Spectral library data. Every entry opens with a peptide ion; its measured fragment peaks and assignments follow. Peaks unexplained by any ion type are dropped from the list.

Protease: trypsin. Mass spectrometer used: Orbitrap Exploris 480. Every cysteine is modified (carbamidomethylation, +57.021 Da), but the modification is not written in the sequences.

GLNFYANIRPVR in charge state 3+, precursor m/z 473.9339
120.081: 13 Imm-F
136.076: 9 Imm-Y
143.118: 33 a2
169.134: 1 int. PV-CO
171.113: 7 b2
175.119: 8 y1
197.129: 1 int. PV
207.113: 2 int. YA-CO
228.135: 2 int. LN
235.108: 5 int. YA
285.156: 2 b3
369.223: 2 y6-NH3++
371.239: 5 y3
425.181: 2 int. NFY
486.276: 1 y8-NH3++
510.315: 2 y4-NH3
623.401: 2 y5-NH3
737.443: 5 y6-NH3
754.468: 4 y6
808.479: 10 y7-NH3
825.505: 22 y7
971.540: 5 y8-NH3
988.571: 45 y8
1118.607: 1 y9-NH3
1135.635: 49 y9
1232.652: 41 y10-NH3
1249.678: 100 y10
Estimated probability: 0.99

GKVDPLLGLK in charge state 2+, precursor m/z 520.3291
129.102: 77 y1-H2O
130.086: 4 y1-NH3
147.113: 10 y1
168.113: 2 b2-H2O
169.097: 7 b2-NH3
183.149: 4 int. PL-CO
186.124: 37 b2
211.144: 4 int. PL
257.198: 2 a3
260.197: 3 y2
267.182: 10 b3-H2O
268.166: 2 b3-NH3
285.192: 11 b3
312.155: 1 int. VDP
317.218: 15 y3
324.228: 3 int. PLL
326.171: 6 int. DPL
343.197: 1 int. KVD
381.249: 6 int. PLLG
400.219: 11 b4
425.239: 4 int. VDPL
430.302: 14 y4
439.255: 2 int. DPLL
494.334: 4 int. PLLGL
511.818: 1 precursor-NH3++
543.386: 4 y5
640.438: 100 y6
723.440: 3 b7
737.453: 2 y7-H2O
738.443: 1 y7-NH3
755.465: 49 y7
780.459: 5 b8
854.533: 61 y8
893.544: 2 b9
965.605: 2 y9-NH3
982.628: 6 y9
1039.646: 14 precursor
Estimated probability: 0.99

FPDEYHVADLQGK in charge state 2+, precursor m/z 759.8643
110.071: 9 Imm-H
120.081: 26 Imm-F
129.102: 30 y1-H2O
130.086: 10 y1-NH3
136.076: 8 Imm-Y
147.113: 17 y1
186.124: 8 y2-H2O
204.134: 38 y2
213.087: 12 int. PD
217.134: 13 a2
237.135: 9 int. HV
315.166: 14 y3-NH3
332.193: 11 y3
342.128: 15 int. PDE
360.155: 9 b3
445.277: 23 y4
489.198: 14 b4
505.192: 10 int. PDEY
560.303: 12 y5
631.341: 41 y6
642.253: 16 int. PDEYH
730.409: 35 y7
741.319: 14 int. PDEYHV
751.345: 11 precursor-NH3++
789.319: 23 b6
860.394: 12 a7
867.468: 61 y8
888.388: 21 b7
959.429: 12 b8
1030.531: 31 y9
1074.452: 54 b9
1141.554: 14 y10-H2O
1159.566: 17 y10
1187.537: 25 b10
1274.602: 50 y11
1315.595: 14 b11
1371.653: 100 y12
Estimated probability: 0.99